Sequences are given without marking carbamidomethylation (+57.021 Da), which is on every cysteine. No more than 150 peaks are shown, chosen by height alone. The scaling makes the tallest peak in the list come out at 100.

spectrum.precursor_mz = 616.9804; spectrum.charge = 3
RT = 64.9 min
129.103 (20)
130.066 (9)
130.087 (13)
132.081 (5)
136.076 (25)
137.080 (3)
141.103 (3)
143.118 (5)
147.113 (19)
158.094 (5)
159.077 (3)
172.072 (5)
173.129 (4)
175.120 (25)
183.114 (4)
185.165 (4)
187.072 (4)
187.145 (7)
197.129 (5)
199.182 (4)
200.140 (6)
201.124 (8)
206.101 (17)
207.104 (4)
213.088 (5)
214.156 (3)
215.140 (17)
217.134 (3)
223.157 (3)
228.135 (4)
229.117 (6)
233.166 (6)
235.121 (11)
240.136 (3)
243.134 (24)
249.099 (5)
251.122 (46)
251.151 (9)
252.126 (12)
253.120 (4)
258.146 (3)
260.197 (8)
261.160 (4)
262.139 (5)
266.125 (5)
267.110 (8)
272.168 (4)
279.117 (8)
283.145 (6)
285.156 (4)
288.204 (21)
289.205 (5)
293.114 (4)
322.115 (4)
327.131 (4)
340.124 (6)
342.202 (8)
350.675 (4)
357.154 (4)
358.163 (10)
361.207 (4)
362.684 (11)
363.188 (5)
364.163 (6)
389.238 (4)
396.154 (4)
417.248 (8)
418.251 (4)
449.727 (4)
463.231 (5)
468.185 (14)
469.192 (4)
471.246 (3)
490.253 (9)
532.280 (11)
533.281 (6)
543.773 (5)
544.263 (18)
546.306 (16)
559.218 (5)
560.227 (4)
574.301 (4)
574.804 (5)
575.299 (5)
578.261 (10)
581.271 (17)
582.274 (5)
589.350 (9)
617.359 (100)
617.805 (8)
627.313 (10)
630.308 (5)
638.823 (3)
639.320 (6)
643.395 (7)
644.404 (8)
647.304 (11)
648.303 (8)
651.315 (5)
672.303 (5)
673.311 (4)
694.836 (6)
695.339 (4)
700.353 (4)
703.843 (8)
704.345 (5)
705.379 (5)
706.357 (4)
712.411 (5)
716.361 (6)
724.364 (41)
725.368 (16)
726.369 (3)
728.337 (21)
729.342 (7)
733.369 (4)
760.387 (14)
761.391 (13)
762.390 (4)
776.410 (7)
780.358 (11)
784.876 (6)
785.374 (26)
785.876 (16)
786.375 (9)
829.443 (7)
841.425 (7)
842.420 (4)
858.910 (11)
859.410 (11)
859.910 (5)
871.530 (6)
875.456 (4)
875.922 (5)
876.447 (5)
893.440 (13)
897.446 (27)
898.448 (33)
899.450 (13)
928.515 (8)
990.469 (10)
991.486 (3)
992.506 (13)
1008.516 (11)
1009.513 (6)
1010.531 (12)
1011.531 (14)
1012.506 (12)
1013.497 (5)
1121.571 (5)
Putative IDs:
1) DSHQLFIGNLPHEVDK [99%]
PTMs: none
Chemical formula: C82H125N23O26
Monoisotopic mass: 1847.9166 Da
Error: +1.5 ppm
Backbone bonds with an ion: 13 of 15
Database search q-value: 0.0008
Species: Homo sapiens
Neutral mass: 1847.919 Da
Peptide ends: one end was not made by the enzyme
Residues whose order the peaks leave open: D1-H3
Fragment ions: y6+ = 724.364; b8+ = 898.448; b6+ = 728.337; y1-H2O+ = 129.103; y1+ = 147.113; b5+ = 581.271; y6+ M+1 = 725.368; b4+ = 468.185; b8+ M+1 = 899.450; y1-NH3+ = 130.087; b9+ = 1012.506; y6++ = 362.684; y9+ = 1008.516; y5+ = 627.313; int(PHEVD) = 578.261; y4+ = 490.253; b6+ M+1 = 729.342; b7+ = 841.425; y9+ M+1 = 1009.513; int(PHE) = 364.163; b3+ = 340.124; b5+ M+1 = 582.274; y2+ = 262.139; int(PHEV) = 463.231; y6++ M+1 = 363.188; y3+ = 361.207; int(IGN) = 285.156; y6-H2O+ = 706.357; b3-H2O+ = 322.115; b8++ = 449.727; b4+ M+1 = 469.192; y6+ M+2 = 726.369; y9-NH3+ = 991.486

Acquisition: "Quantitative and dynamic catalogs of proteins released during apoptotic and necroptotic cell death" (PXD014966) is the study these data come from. Organism: Homo sapiens. Peptides were generated by digestion with trypsin. Frag. method: HCD.